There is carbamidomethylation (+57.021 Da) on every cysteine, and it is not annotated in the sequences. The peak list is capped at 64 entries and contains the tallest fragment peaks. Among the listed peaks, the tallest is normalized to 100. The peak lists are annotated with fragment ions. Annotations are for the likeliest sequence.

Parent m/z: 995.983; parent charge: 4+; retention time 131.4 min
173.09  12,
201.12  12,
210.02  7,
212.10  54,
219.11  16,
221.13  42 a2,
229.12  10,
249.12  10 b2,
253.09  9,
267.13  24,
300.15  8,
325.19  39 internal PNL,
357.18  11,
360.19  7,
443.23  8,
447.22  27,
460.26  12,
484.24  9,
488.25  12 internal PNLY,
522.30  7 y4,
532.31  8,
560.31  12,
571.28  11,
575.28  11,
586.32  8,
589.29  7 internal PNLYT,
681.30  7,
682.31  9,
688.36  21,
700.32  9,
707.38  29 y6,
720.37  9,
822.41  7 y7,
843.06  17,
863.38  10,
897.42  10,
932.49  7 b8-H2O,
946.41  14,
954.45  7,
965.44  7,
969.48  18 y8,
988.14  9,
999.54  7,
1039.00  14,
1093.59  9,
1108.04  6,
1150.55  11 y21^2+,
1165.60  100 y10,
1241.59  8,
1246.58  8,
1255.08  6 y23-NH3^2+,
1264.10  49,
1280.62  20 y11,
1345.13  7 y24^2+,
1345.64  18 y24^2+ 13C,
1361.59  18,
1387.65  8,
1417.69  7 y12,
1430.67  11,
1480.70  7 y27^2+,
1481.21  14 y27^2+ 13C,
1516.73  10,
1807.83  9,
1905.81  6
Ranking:
- TFPNLYTLATGLYPESHGIVGNSMHDPVFDANFSLR [fairly confident]
Formula: C181H266N46O54S
Calculated mass: 3979.9203 Da
Intensity explained: 39%
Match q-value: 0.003
Protein match: Ectonucleotide pyrophosphatase/phosphodiesterase family member 2 (enpp2l, A0ABM3E2E4)
Observed mass: 3979.903 Da

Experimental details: Organism(s): Salmo salar. Sample details: material: blood plasma. Proteins were digested with trypsin. Acquisition instrument: Q Exactive.